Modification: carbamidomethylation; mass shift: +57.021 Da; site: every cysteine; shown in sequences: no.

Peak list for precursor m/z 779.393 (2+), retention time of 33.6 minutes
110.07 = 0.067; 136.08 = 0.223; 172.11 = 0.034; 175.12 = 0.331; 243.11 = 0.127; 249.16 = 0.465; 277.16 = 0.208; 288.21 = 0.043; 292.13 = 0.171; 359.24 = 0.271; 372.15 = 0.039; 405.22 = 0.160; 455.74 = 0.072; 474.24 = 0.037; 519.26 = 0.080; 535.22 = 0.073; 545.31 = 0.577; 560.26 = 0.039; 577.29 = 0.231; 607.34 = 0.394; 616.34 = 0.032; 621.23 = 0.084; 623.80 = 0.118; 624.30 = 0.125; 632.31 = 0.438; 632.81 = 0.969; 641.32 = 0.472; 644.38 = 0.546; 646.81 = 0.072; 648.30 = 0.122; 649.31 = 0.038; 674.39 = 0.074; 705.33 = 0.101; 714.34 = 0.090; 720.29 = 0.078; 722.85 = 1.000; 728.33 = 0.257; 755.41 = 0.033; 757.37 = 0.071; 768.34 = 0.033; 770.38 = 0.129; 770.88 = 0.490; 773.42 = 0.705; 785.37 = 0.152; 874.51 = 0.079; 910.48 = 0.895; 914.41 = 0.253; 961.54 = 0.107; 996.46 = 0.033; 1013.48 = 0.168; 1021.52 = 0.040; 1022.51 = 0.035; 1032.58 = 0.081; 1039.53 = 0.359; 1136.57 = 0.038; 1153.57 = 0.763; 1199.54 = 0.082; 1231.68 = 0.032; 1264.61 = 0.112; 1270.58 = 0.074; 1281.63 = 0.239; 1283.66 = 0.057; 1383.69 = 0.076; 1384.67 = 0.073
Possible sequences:
* IYQNEHEVGEAIR (99%)
Modifications: none
Formula: C67H104N20O23
Matched intensity: 84%
Protein match: Aldo-keto reductase family 1 member D1 (AKR1D1, P51857)
Position in protein: 57-69
Organism: Homo sapiens
Observed mass: 1556.771 Da
Order taken from the database: G9-E10
Peaks accounted for: 110.07 (imm. H) | 136.08 (imm. Y) | 175.12 (y1+) | 243.11 (internal QN) | 249.16 (a2+) | 277.16 (b2+) | 288.21 (y2+) | 292.13 (internal YQ) | 359.24 (y3+) | 372.15 (internal QNE) | 405.22 (b3+) | 455.74 (y8++) | 519.26 (b4+) | 535.22 (internal YQNE) | 545.31 (y5+) | 577.29 (y10++) | 632.31 (y11-H2O++) | 632.81 (y11-NH3++) | 641.32 (y11++) | 644.38 (y6+) | 714.34 (y12-NH3++) | 722.85 (y12++) | 755.41 (y7-H2O+) | 757.37 (a6+) | 768.34 (b6-NH3+) | 770.38 (p-H2O++) | 770.88 (p-NH3++) | 773.42 (y7+) | 785.37 (b6+) | 910.48 (y8+) | 914.41 (b7+) | 1013.48 (b8+) | 1021.52 (y9-H2O+) | 1039.53 (y9+) | 1153.57 (y10+) | 1199.54 (b10+) | 1264.61 (y11-NH3+) | 1270.58 (b11+) | 1281.63 (y11+)

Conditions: Taxonomy: Homo sapiens. The fragments were produced by HCD.